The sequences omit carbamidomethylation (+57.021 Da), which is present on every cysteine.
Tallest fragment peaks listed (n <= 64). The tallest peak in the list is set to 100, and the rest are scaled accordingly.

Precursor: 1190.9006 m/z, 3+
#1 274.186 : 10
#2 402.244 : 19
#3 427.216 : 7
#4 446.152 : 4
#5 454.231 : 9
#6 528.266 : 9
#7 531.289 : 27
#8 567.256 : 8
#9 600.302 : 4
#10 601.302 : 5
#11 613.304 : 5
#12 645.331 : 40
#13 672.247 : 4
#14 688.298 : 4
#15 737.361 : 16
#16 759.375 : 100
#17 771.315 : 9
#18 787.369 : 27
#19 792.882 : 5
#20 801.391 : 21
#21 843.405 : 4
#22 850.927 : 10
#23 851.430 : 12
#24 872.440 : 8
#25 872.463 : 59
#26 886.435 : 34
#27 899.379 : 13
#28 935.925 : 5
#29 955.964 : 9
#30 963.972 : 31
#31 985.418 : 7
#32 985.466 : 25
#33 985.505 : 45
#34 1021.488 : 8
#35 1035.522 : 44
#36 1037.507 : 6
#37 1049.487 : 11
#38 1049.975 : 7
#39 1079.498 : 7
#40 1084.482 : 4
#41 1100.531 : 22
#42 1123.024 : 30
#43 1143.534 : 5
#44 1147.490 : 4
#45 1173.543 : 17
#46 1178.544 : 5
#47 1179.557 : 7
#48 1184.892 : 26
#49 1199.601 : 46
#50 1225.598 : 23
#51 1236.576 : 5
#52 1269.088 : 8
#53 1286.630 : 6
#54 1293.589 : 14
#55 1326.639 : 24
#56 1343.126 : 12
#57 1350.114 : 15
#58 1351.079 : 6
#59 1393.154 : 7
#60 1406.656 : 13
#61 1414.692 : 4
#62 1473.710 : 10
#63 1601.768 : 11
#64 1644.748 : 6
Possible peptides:
- TPEVTCVVVDVSQDDPEVQFTW[+3.9949]YINNEQVR 0.85
PTMs: oxidation to kynurenine on W22 | Chemical formula: C155H236N40O55S | Error: +5.0 ppm | Share of listed intensity explained: 76% | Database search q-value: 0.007
Ion assignments:
mz,ion
274.186,y2
402.244,y3
427.216,b4
446.152,int SQDD
454.231,int PEVQ
528.266,b5
531.289,y4
567.256,int QFTW[+3.9949]
601.302,int PEVQF
613.304,y9(2+)
645.331,y5
688.298,b6
737.361,y11(2+)
759.375,y6
787.369,b7
792.882,y12-17(2+)
801.391,y12(2+)
850.927,y13(2+)
851.430,y13(2+) isotope
872.463,y7
886.435,b8
963.972,y15(2+)
985.505,b9
1021.488,y16(2+)
1035.522,y8
1100.531,b10
1184.892,precursor-18(3+)
1199.601,b11
1225.598,y9
1286.630,b12
1293.589,y21(2+)
1326.639,y10
1343.126,y22(2+)
1414.692,b13
1473.710,y11
1601.768,y12
1644.748,b15

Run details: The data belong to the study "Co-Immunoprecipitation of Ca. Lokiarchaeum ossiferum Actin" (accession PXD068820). Organism(s): Candidatus Lokiarchaeum ossiferum. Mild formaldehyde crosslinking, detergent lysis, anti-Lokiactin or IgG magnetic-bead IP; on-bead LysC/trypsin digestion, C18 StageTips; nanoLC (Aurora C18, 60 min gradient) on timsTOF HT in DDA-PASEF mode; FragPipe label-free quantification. The sample: material: formaldehyde-crosslinked cell lysate; treatment: anti-Lokiactin antibody pull-down; extract: immunoprecipitation, on-bead digest. The protein sample was treated with trypsin for digestion. Acquisition instrument: timsTOF HT.